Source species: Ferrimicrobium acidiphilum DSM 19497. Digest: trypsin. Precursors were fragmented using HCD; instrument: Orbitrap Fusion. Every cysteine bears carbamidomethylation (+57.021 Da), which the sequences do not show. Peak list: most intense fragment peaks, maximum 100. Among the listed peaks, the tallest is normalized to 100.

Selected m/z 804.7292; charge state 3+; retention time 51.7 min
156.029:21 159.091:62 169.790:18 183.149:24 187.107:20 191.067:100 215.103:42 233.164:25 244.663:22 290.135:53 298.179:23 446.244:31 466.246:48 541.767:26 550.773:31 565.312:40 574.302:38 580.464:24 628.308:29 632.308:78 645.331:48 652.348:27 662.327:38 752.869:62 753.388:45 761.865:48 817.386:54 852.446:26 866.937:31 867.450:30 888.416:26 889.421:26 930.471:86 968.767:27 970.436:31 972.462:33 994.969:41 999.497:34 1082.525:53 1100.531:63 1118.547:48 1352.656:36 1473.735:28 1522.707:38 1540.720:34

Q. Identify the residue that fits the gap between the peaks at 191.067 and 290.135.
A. The two peaks differ by 99.068; this matches valine (V), residue mass 99.068.

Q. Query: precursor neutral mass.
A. By the relation M = (m/z − 1.00728) × 3, M is 2411.166 Da.

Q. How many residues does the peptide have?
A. Peptide length = 23 residues.

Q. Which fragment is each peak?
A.
- 191.067: y2 +DG
- 290.135: y3 +V
- 662.327: y6 +WSV
- 446.244: b4
- 574.302: b5 +Q
- 645.331: b6 +A
- 817.386: b8 +GD
- 930.471: b9 +L
- 1118.547: b11 +ST
- 1352.656: b13 +YA
- 1540.720: b15 +TS
- 628.308: b6-17
- 999.497: b10-18
- 1100.531: b11-18
- 1522.707: b15-18
- 233.164: a2
- 187.107: internal-SV
- 215.103: internal-VD
- 298.179: internal-SPI
- 159.091: immonium W

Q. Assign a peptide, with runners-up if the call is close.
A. FLNAQAGDLSTYATSPIWSVVDG (near certain, 99%)

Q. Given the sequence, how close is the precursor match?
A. The expected m/z is 804.7288, making the error +0.5 ppm.

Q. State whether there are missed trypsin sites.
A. There are none.

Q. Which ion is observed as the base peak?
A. At m/z 191.067 the ion is y2, which denotes the last 2 residues (DG), charge 1+.